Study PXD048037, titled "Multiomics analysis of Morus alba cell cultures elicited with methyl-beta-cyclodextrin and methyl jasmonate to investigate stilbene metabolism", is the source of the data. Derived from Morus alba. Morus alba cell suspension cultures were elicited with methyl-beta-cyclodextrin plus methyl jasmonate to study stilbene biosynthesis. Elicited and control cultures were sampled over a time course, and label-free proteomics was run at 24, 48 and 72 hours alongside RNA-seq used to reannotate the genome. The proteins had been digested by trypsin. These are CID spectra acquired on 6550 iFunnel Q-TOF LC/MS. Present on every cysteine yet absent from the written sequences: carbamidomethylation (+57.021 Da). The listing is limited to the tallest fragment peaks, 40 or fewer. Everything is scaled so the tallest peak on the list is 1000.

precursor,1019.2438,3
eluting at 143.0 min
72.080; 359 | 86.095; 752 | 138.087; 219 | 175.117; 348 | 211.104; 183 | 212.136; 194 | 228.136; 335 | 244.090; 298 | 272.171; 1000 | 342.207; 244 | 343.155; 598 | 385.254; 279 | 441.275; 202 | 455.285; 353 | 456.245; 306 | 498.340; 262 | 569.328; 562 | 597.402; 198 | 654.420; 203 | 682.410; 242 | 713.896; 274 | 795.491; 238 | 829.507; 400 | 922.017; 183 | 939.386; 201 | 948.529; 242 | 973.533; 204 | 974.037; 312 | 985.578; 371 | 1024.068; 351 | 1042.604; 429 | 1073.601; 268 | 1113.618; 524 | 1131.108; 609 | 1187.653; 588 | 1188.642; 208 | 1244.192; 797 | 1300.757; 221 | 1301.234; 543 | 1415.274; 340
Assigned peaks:
272.171	y2
1244.192	y24++
86.095	imm L/I
1131.108	y22++
343.155	b3
1187.653	y23++
569.328	b5
1042.604	y10
829.507	y7
985.578	y9
72.080	imm V
455.285	internal DLLL
1024.068	y20++
175.117	y1
228.136	b2
974.037	y19++ 13C
456.245	b4
244.090	internal QD
385.254	y3
1073.601	y21++
498.340	y4
682.410	b6
795.491	b7
1300.757	y25++
973.533	y19++
654.420	a6
597.402	y5
211.104	b2-NH3
Sequence: VQDLLLLDVTPLSLGIETAGGVMTVLIPR plus a sodium ion in place of a proton (+21.982 Da), site not determined
Certainty: about even
Alternative assignments: VQDLLLLDVTPLSLGLETAGGVMTVLIPR with a sodium ion in place of a proton (+21.982 Da) (unlocalised) (about even)
These differ only by I and L, which have the same mass.
Observed mass: 3054.710 Da